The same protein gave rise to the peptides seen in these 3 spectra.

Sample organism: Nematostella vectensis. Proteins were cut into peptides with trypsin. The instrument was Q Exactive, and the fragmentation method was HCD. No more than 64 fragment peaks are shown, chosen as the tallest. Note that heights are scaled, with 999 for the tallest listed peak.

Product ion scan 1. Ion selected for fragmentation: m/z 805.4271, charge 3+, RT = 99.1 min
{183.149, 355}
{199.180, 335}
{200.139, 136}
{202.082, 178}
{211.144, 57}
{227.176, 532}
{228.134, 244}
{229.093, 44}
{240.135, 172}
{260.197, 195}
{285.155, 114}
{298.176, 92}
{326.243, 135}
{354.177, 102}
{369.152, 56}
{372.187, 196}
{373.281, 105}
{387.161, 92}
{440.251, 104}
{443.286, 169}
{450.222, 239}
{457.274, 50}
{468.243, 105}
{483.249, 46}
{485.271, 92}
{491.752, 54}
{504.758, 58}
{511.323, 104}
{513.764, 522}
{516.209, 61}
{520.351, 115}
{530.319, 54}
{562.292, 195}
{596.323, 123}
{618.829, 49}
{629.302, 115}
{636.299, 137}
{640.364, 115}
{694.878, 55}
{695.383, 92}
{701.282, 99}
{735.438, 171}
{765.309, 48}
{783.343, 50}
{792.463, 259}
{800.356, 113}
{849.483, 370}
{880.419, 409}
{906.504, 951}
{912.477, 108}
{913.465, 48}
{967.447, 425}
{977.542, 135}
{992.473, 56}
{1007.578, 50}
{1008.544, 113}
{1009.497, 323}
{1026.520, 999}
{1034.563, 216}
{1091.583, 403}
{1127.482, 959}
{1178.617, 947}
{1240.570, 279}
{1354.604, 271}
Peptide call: ILVGQEGTNNPISGGAGGGGGTFILK - confident
Peak labels: int PI-CO 183.149; a2 199.180; int SGG 202.082; int PI 211.144; b2 227.176; int NN 229.093; y2 260.197; int VGQ 285.155; int PIS 298.176; b3 326.243; y3 373.281; int GTNN 387.161; b5 511.323; y4 520.351; b6 640.364; y16(2+) 694.878; y16(2+)+i 695.383; y7 735.438; y8 792.463; y9 849.483; y10 906.504; b9 912.477; y11 977.542; b10-NH3 1009.497; b10 1026.520; y12 1034.563; y13 1091.583; y14 1178.617

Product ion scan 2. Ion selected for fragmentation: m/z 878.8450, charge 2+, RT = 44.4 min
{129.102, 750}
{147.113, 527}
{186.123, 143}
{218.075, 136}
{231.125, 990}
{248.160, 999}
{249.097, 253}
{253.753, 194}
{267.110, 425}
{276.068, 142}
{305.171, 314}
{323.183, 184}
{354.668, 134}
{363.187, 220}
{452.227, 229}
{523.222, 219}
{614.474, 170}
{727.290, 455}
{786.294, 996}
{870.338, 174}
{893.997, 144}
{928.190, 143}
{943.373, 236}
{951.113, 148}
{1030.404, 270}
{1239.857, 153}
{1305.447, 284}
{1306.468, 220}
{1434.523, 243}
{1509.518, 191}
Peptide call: GKHEC(+57.02)DSESGFC(+57.02)DTK - confident
Peak labels: y1-H2O 129.102; y1 147.113; b2 186.123; y2 248.160; int HE-H2O 249.097; int HE 267.110; int C(+57.02)D 276.068; b3-H2O 305.171; b3 323.183; y3 363.187; b4 452.227; y4 523.222; b6 727.290; y13(2+) 786.294; prec-NH3(2+) 870.338; b8 943.373; b9 1030.404; y11 1305.447; y12 1434.523; b13 1509.518

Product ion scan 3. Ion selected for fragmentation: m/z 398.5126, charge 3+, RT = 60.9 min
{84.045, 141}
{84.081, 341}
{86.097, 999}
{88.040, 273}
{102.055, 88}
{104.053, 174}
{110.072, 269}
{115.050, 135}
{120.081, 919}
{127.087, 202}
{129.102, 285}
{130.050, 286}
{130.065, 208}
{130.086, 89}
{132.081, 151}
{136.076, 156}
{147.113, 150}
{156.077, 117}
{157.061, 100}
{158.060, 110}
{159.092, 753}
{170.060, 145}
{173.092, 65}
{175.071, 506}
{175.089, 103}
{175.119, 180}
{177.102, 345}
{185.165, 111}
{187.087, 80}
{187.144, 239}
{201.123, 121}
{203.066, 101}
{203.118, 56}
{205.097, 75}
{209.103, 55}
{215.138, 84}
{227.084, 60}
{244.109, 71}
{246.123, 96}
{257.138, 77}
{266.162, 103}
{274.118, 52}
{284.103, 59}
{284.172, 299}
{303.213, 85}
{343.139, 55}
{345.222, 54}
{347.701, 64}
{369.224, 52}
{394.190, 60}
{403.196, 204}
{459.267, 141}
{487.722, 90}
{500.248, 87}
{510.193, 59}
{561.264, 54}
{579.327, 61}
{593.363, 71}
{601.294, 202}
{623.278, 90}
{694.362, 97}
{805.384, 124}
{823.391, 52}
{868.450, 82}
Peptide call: DSWGFTTDHK - confident
Peak labels: K-NH3 immonium 84.081; a1 88.040; H immonium 110.072; F immonium 120.081; y1-H2O 129.102; y1-NH3 130.086; y1 147.113; W immonium 159.092; a2 175.071; b2 203.066; y2-H2O 266.162; y2 284.172; y7-H2O(2+) 394.190; y7(2+) 403.196; y8-NH3(2+) 487.722; y4 500.248; y5 601.294; y7 805.384

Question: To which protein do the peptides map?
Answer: Uncharacterized protein (NEMVEDRAFT_v1g243682, A7S917).

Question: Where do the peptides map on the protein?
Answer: DSWGFTTDHK (33-42), GKHECDSESGFCDTK (86-100), ILVGQEGTNNPISGGAGGGGGTFILK (337-362).

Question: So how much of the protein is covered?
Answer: 9% (51 of 540 residues).